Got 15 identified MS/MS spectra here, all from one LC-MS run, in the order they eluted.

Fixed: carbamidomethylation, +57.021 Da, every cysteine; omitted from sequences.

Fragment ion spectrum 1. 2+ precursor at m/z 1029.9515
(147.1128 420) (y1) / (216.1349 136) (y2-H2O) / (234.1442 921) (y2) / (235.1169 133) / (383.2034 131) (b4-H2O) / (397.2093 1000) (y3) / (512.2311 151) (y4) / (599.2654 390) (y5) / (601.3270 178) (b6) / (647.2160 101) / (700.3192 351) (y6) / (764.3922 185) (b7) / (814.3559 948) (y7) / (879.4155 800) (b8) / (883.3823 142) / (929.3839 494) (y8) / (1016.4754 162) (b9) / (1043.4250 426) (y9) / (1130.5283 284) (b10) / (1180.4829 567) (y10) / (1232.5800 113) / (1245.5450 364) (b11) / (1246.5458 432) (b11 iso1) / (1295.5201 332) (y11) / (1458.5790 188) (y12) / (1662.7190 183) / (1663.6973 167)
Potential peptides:
#1 KGNTSLYDHNDNTSDYSK (prob. 99%)

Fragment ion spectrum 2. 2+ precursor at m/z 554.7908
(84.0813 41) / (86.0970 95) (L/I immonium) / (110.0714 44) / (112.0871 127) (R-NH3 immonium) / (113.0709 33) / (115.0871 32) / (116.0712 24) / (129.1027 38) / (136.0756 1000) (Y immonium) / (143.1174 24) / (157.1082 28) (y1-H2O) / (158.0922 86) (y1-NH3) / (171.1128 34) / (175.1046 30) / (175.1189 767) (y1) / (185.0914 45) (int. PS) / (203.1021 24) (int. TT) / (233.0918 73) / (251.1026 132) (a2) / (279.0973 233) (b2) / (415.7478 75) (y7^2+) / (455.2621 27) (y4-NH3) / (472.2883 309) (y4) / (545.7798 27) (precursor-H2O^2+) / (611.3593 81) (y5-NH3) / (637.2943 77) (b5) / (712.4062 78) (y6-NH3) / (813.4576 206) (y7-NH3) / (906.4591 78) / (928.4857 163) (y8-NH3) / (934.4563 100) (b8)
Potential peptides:
#1 YDTTRPSLR (prob. 90%)

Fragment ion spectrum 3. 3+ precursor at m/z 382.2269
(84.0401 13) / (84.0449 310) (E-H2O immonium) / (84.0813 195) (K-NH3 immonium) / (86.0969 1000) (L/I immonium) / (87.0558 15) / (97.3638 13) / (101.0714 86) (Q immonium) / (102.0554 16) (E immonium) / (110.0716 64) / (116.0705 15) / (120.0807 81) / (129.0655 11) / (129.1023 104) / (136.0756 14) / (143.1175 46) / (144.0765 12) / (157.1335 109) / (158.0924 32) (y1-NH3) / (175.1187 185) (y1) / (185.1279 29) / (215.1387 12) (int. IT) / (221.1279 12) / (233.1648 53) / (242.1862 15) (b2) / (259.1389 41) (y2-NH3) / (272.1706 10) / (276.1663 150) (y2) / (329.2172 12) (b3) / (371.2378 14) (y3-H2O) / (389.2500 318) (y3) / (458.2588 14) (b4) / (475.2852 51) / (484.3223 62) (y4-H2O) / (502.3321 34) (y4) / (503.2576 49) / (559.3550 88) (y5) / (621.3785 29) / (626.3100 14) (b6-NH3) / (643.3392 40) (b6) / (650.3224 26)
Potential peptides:
#1 KLSEQGLITR (prob. 99%)

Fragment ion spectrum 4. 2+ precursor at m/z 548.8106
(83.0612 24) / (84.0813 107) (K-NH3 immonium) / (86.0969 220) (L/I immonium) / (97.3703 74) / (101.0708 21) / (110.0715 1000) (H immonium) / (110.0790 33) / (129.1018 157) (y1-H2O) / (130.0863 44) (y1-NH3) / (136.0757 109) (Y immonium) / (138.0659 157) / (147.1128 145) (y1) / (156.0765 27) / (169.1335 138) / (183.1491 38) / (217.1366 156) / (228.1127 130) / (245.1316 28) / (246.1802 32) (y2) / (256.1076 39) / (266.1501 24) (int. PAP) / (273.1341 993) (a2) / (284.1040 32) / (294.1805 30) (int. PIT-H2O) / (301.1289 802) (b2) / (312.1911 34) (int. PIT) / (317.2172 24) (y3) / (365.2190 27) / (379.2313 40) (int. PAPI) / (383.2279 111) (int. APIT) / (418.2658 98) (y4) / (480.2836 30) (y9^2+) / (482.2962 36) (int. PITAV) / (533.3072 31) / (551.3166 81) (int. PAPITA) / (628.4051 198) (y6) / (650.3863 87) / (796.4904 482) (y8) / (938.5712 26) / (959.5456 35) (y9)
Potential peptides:
#1 HYPAPITAVK (prob. 99%)

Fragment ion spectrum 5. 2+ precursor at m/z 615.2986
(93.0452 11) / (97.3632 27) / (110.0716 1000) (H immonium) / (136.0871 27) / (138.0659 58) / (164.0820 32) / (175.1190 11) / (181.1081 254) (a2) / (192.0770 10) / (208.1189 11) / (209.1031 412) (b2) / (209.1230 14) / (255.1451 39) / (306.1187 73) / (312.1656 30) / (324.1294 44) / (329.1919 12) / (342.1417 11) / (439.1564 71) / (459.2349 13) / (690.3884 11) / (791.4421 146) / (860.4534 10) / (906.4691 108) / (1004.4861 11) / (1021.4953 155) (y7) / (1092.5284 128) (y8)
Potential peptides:
#1 HAYQLHWM[+15.9949]K (prob. 90%)

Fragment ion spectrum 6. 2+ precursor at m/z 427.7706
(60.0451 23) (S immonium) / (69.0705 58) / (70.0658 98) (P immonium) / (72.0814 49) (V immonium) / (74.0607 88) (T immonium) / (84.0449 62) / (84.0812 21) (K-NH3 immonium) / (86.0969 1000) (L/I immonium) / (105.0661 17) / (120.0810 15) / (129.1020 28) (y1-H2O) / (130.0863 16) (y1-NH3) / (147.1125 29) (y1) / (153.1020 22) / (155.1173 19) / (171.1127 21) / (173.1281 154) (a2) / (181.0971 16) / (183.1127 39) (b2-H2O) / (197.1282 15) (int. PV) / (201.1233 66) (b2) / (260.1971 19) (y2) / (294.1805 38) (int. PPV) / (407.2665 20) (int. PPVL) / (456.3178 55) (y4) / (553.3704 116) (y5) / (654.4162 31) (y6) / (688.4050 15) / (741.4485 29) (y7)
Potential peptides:
#1 ISTPPVLK (prob. 99%)

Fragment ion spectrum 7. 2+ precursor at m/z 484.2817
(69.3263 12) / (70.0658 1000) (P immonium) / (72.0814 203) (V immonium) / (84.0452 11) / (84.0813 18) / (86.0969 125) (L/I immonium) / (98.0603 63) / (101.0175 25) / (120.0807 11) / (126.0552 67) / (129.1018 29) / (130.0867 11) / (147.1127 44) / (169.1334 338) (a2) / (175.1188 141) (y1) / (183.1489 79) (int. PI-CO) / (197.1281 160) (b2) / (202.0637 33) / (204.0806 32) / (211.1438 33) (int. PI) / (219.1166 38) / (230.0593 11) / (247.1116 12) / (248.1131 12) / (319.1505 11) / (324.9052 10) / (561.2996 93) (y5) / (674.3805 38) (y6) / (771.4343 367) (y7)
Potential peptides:
#1 VPPIGITDR (prob. 99%)

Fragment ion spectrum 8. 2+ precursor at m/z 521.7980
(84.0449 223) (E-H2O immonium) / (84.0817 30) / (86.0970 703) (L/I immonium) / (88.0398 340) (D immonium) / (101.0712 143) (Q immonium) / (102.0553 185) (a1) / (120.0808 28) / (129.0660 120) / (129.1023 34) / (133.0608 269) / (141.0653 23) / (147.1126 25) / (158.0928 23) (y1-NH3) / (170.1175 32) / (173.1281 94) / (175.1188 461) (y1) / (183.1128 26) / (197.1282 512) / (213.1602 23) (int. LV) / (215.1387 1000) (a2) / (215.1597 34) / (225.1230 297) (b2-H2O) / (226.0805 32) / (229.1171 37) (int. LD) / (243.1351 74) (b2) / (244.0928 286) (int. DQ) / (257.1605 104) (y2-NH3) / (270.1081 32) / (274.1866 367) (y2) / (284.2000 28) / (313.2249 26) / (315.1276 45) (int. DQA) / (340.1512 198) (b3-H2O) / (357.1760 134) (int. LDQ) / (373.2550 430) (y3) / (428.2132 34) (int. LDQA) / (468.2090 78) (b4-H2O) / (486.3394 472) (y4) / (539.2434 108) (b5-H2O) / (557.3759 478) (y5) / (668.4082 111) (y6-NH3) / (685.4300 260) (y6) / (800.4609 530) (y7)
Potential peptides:
#1 ELDQALVVR (prob. 99%)

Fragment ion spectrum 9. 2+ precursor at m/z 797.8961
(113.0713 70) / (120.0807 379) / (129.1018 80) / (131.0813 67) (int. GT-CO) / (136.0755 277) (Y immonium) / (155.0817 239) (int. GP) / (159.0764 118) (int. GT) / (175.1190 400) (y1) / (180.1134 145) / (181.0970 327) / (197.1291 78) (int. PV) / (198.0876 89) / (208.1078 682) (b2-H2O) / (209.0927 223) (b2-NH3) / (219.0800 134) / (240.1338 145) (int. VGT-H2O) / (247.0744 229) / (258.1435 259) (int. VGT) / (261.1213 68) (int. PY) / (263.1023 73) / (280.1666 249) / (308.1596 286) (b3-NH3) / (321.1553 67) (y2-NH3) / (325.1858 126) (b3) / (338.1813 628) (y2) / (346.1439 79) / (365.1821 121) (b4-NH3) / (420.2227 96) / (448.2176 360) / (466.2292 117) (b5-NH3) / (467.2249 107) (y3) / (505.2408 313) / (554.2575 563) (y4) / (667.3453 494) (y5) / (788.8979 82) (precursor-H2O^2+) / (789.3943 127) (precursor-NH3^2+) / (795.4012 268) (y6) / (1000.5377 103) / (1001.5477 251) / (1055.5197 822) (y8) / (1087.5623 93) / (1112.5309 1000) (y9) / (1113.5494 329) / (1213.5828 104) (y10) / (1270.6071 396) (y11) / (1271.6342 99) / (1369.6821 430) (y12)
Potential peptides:
#1 QPVGTGPYQLSEYR (prob. 99%)

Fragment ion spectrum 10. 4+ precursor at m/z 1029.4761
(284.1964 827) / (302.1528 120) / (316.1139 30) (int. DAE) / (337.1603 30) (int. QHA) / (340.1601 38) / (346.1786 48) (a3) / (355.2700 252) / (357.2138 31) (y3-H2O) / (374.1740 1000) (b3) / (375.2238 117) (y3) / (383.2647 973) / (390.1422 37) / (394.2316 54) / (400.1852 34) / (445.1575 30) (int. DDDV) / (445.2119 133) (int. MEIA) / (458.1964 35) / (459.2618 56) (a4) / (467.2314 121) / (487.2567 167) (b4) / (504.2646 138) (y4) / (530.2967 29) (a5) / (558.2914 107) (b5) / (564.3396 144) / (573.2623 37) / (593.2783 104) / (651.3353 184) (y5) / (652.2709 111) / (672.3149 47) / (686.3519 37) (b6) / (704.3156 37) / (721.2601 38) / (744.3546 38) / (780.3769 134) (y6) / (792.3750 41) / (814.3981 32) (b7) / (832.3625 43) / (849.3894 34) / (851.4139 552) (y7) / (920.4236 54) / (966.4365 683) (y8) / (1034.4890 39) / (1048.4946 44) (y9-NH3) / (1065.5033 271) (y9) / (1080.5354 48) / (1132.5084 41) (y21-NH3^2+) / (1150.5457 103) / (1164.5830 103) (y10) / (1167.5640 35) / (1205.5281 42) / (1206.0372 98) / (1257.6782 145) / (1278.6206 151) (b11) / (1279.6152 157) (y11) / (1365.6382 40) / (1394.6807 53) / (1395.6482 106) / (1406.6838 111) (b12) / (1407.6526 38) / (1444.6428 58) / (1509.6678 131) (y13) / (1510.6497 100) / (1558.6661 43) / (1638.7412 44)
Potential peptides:
#1 LMEIAQQQHAQQQTAGADASANNAKDDDVVDAEFEEVK (prob. 90%)

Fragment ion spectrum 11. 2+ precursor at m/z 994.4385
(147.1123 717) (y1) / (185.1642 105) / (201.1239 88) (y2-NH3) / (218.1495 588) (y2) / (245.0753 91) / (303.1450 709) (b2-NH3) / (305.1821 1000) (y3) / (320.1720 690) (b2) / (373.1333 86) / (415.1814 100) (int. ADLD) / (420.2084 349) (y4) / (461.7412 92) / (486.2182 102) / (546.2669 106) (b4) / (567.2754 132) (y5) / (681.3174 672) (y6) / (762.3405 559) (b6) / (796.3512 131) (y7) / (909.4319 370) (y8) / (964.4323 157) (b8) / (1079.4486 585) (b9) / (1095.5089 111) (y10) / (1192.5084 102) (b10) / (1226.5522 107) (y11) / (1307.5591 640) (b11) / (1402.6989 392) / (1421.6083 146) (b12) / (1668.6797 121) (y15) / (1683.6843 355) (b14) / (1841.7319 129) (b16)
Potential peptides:
#1 YRPETDMADLDNFDSAK (prob. 99%)

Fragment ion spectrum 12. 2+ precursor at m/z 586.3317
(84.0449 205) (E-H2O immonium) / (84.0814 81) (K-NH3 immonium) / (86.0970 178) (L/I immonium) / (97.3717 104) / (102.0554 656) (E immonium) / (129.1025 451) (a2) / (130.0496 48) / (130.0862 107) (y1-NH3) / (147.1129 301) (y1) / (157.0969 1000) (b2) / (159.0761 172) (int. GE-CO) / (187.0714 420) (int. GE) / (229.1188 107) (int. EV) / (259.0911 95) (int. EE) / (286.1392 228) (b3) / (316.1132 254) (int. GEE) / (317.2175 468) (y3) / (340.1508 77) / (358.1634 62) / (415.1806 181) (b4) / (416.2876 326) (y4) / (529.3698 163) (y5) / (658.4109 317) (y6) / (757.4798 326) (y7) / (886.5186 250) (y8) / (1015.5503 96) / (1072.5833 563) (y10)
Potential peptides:
#1 VGEEVEIVGIK (prob. 99%)

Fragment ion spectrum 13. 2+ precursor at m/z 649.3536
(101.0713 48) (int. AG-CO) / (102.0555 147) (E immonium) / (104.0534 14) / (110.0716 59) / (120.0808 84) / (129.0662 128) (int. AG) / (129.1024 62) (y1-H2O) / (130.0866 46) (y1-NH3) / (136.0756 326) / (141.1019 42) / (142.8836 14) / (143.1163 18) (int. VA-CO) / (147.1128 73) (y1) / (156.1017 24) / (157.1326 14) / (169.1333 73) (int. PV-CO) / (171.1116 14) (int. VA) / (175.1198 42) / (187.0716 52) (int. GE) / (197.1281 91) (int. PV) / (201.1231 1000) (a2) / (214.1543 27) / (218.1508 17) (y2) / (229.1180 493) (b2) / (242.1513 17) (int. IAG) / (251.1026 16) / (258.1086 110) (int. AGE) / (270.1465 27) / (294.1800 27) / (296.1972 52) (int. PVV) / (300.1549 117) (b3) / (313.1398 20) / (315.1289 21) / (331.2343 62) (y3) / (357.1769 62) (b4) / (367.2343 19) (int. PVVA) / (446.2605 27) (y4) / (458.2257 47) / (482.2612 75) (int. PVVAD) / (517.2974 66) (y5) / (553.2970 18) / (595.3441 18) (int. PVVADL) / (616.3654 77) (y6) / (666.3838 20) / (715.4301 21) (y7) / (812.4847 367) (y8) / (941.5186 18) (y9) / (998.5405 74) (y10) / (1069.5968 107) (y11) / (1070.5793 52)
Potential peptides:
#1 DIAGEPVVADLAK (prob. 99%)

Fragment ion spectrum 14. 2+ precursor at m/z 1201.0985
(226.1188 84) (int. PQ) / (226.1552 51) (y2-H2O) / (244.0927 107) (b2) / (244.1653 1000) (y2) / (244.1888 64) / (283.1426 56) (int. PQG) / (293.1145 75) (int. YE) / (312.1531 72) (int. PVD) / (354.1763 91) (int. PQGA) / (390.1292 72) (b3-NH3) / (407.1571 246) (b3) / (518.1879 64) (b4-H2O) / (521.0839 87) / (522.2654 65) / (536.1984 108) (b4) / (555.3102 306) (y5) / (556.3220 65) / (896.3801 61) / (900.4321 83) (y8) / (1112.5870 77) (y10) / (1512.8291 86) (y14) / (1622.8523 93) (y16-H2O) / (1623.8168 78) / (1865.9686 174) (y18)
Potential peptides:
#1 QDYEPQGASVTILVSEEPVDPK (prob. 90%)

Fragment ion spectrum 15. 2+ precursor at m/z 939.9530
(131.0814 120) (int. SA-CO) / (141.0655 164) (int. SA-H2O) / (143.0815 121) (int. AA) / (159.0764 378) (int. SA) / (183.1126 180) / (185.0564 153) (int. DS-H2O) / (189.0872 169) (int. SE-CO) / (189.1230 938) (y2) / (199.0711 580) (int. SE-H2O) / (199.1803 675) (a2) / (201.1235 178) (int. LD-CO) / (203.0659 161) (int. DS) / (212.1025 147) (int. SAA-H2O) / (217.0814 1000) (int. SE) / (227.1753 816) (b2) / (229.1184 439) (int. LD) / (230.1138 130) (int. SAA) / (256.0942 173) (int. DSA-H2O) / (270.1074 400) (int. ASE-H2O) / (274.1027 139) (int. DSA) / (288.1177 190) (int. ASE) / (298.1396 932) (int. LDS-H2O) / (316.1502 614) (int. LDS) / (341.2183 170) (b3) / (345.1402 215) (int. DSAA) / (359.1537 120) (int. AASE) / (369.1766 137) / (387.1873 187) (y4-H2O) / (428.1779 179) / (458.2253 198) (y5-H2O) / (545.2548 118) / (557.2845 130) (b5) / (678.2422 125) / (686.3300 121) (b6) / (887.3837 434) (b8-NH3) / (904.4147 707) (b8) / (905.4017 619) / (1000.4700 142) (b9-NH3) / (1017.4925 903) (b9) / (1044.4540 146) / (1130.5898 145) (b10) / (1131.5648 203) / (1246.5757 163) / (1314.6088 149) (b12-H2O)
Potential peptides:
#1 LLNSEEM[+15.9949]ALLDSAASEVA (prob. 90%)

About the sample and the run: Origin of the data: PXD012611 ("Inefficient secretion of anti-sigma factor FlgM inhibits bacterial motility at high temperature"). Species of origin: Escherichia coli. SLS lysis with heat and sonication, reduction, alkylation, trypsin digestion, C18 cleanup; pooled peptides split into 6 high-pH fractions for library; nanoLC C18 on Q Exactive Plus, DDA top10 for library, DIA 19 windows for samples. Sample conditions: run type: fraction series; material: cells; pool: peptides of all growth temperatures (37°C and 42°C); extract: high pH reversed-phase peptide fraction. Proteins were proteolysed with trypsin.